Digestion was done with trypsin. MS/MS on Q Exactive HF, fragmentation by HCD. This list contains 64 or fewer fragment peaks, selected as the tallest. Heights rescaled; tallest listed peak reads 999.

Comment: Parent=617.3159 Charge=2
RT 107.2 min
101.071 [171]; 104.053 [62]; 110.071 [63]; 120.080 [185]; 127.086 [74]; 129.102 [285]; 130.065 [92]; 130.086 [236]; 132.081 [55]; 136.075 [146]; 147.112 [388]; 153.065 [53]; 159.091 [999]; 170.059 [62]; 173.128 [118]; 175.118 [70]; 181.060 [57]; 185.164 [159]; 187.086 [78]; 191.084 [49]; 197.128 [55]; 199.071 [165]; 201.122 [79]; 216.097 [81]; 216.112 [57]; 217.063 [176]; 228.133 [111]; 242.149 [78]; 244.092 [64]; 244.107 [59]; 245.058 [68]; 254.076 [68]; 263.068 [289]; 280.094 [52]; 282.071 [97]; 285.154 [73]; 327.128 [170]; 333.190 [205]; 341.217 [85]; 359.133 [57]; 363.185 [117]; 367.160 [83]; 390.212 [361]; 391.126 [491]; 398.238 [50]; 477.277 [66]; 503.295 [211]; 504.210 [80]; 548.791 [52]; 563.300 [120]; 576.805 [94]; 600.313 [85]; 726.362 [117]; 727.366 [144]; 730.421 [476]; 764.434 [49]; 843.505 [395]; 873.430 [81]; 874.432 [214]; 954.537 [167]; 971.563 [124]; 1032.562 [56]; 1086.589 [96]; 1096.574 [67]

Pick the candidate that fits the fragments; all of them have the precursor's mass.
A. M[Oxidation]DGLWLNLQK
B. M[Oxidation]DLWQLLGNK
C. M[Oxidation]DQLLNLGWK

Answer: C

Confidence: confident, 99%
Assigned peaks:
Imm-Q: 101.071
Imm-M: 104.053
y1-H2O: 129.102
y1-NH3: 130.086
y1: 147.112
Imm-W: 159.091
b2-CH4SO: 199.071
internal-DQ-CO: 216.097
internal-GW-CO: 216.112
internal-LN: 228.133
internal-QL: 242.149
internal-DQ: 244.092
internal-GW: 244.107
b2-H2O: 245.058
b2: 263.068
internal-NLG: 285.154
b3-CH4SO: 327.128
y2: 333.190
internal-LLN: 341.217
y3: 390.212
b3: 391.126
internal-LNLG: 398.238
y4: 503.295
b4: 504.210
y5-NH3: 600.313
y6: 730.421
y7: 843.505
y8-NH3: 954.537
y8: 971.563
y9: 1086.589